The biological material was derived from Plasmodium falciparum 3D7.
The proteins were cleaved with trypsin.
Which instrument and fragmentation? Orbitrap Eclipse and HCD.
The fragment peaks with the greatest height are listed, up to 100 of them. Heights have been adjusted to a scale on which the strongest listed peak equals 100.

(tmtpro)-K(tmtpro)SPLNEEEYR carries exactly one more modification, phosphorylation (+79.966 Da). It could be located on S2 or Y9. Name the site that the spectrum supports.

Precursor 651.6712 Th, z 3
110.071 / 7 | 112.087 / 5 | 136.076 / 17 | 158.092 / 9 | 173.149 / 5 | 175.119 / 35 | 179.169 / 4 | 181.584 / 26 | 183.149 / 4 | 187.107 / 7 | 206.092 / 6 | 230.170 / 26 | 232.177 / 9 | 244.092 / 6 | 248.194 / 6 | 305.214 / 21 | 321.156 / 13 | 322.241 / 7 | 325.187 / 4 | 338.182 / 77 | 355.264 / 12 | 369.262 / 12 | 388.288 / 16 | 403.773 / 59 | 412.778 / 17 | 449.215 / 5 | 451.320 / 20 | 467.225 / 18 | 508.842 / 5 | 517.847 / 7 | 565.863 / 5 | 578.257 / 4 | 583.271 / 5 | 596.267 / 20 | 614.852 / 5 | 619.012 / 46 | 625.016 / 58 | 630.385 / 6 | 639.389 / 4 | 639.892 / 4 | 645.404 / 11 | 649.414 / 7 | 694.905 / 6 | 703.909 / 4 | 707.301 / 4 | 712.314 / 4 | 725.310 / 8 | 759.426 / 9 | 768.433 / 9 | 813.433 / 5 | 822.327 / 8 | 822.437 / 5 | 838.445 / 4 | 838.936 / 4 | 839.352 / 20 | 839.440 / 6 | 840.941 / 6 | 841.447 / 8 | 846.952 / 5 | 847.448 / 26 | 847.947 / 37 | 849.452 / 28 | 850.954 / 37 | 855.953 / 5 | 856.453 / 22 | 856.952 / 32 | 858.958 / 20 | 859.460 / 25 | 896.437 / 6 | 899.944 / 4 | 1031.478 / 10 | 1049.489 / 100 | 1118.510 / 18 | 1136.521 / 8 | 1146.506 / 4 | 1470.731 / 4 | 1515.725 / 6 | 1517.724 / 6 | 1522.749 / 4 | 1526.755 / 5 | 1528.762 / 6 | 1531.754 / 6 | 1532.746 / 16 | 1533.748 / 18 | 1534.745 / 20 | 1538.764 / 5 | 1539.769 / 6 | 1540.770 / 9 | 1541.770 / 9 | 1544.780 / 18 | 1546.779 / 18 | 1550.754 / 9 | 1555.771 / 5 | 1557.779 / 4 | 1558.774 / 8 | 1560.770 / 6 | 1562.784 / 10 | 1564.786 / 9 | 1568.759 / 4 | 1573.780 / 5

The site is S2, and the peptide is written (tmtpro)-K(tmtpro)S(ph)PLNEEEYR. It is S2, and not Y9, that fits y(2)+ at 338.182, y(6)+ at 839.352 and y(8)+ at 1049.489.

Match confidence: confident
Fragment annotation: y(1)+ +R = 175.119, y(2)+ +Y = 338.182, y(3)+ +E = 467.225, y(4)+ +E = 596.267, y(5)+ +E = 725.310, y(6)+ +N = 839.352, y(8)+ +PL = 1049.489, b(1)++ +(tmtpro)-K(tmtpro) = 369.262, b(5)++ = 614.852, y(1)-NH3+ = 158.092, y(2)-NH3+ = 321.156, y(3)-H2O+ = 449.215, y(4)-H2O+ = 578.257, y(5)-H2O+ = 707.301, y(6)-NH3+ = 822.327, y(8)-H2O+ = 1031.478, y(9)-H3PO4+ = 1118.510, b(2)-H3PO4++ = 403.773, b(4)-H3PO4++ = 508.842, b(5)-H3PO4++ = 565.863, b(6)-H3PO4++ = 630.385, b(7)-H3PO4++ = 694.905, b(8)-H3PO4++ = 759.426, parent-H3PO4+++ = 619.012, PLN internal = 325.187, PLNEE internal = 583.271, PLNEEE internal = 712.314, imm. R-NH3 = 112.087, imm. Y = 136.076, whole tag = 305.214